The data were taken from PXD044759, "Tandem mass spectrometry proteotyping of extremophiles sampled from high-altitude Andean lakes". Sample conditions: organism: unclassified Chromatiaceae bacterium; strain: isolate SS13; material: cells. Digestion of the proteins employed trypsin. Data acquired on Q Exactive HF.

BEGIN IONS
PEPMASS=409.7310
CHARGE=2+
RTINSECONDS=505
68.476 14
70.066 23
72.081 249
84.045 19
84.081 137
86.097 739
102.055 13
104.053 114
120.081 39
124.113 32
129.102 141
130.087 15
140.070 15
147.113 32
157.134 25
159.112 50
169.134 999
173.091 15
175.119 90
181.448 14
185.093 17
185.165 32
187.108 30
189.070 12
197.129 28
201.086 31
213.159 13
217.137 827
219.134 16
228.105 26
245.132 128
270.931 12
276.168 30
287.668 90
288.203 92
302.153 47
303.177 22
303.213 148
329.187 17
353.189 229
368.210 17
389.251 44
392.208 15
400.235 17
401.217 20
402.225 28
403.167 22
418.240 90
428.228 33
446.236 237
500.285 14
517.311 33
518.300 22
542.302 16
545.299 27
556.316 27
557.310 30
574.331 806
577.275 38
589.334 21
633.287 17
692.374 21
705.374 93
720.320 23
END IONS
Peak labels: y1 +K = 147.113 | y2 +R = 303.213 | y3 +D = 418.240 | y4 +V = 517.311 | y5 +G = 574.331 | y5 2+ = 287.668 | y6 +M = 705.374 | y6 2+ = 353.189 | b2 +LM = 245.132 | b3 +G = 302.153 | b4 +V = 401.217 | y1-H2O = 129.102 | y1-NH3 = 130.087 | y3-H2O = 400.235 | y4-NH3 = 500.285 | y5-H2O = 556.316 | y5-NH3 = 557.310 | a2 = 217.137 | internal MG = 189.070 | internal MGVD = 403.167 | internal GVDR = 428.228 | Imm-V = 72.081 | Imm-K-NH3 = 84.081 | Imm-L/I = 86.097 | Imm-M = 104.053
Leading candidate: LMGVDRK
Probability correct: 0.99
Other candidates: none found
Modifications: none
Chemical formula: C34H63N11O10S
Explained intensity: 65%
Backbone bonds with an ion: 6 of 6
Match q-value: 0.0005
Neutral mass: 817.447 Da
Order taken from the database: none